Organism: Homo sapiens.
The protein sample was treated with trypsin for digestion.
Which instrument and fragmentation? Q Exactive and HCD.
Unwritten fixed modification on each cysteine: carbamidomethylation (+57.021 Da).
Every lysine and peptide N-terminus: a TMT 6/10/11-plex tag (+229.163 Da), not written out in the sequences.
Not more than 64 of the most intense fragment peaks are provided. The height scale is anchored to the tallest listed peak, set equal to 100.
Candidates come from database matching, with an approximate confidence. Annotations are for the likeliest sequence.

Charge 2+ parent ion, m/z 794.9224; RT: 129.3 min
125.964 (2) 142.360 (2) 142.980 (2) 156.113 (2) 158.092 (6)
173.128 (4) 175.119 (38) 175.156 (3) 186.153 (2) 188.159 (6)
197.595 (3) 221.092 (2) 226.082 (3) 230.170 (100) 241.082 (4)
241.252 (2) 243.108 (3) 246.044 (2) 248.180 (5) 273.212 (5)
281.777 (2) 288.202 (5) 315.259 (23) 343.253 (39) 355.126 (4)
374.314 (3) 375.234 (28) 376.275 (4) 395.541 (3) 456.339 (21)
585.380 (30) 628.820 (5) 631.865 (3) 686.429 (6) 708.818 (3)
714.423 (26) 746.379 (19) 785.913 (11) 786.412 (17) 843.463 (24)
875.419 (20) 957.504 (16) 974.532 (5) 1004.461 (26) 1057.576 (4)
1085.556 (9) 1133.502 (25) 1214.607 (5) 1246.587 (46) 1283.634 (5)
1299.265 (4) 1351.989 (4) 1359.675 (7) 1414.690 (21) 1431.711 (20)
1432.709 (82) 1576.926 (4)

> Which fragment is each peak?
y1-NH3	158.092
y1	175.119
tag ion	230.170
int NQ	243.108
y2	288.202
a1	315.259
b1	343.253
y3	375.234
b2	456.339
b3	585.380
a4	686.429
b4	714.423
y6	746.379
prec-H2O²⁺	785.913
prec-NH3²⁺	786.412
b5	843.463
y7	875.419
b6	957.504
y8	1004.461
a7	1057.576
b7	1085.556
y9	1133.502
b8	1214.607
y10	1246.587
b9-H2O	1283.634

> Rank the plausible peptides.
#1 LLEEENQESLR (firm, 99%)

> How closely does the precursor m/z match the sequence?
Theoretical m/z 794.9226; mass error -0.3 ppm.